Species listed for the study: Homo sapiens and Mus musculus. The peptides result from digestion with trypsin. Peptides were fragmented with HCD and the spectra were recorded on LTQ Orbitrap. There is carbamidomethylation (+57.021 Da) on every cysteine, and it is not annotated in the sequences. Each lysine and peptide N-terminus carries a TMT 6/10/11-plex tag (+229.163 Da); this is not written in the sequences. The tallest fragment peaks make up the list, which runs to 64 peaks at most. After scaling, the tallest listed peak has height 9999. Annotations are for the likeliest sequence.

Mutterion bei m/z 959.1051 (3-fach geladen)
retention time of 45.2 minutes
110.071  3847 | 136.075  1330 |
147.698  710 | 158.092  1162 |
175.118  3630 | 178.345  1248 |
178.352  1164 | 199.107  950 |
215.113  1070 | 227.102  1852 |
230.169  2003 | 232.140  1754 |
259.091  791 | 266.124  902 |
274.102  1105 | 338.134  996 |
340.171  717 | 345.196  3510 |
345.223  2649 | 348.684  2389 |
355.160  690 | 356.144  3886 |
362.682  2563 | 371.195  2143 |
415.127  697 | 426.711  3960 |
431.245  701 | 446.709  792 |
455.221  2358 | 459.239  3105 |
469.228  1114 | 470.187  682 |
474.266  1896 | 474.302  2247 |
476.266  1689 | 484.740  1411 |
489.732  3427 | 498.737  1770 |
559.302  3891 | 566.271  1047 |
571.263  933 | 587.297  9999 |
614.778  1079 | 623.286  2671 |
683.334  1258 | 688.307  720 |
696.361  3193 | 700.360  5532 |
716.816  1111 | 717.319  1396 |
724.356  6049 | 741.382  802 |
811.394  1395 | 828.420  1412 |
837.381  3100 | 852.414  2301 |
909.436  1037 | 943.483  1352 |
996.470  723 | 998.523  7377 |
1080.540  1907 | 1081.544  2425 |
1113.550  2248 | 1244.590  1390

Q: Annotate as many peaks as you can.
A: {"175.118": "y1", "232.140": "y2", "345.223": "y3", "474.266": "y4", "700.360": "y6", "828.420": "y7", "998.523": "y9", "1113.550": "y10", "1244.590": "y11", "345.196": "b1", "459.239": "b2", "587.297": "b3", "724.356": "b4", "362.682": "b4^2+", "852.414": "b5", "426.711": "b5^2+", "909.436": "b6", "455.221": "b6^2+", "996.470": "b7", "498.737": "b7^2+", "688.307": "b10^2+", "716.816": "b11^2+", "158.092": "y1-NH3", "215.113": "y2-NH3", "683.334": "y6-NH3", "811.394": "y7-NH3", "446.709": "b6-NH3^2+", "489.732": "b7-H2O^2+", "571.263": "b8-H2O^2+", "614.778": "b9-H2O^2+", "431.245": "a2", "559.302": "a3", "696.361": "a4", "199.107": "internal PE-CO", "227.102": "internal PE", "259.091": "internal EE", "266.124": "internal QH", "274.102": "internal SEG", "338.134": "internal SYS", "355.160": "internal QPE", "356.144": "internal PEE", "469.228": "internal PEEI", "110.071": "imm(H)", "136.075": "imm(Y)", "230.169": "tag ion", "717.319": "b11^2+ M+1"}

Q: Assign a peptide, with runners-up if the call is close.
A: DNQHQGSYSEGAQMN(+0.98)GIQPEEIGR, probability 99%

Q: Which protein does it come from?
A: General vesicular transport factor p115 (USO1, O60763, Homo sapiens), residues 711 to 734.

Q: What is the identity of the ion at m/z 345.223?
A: The ion at m/z 345.223 is y3, corresponding to the last 3 residues (IGR), charge 1+.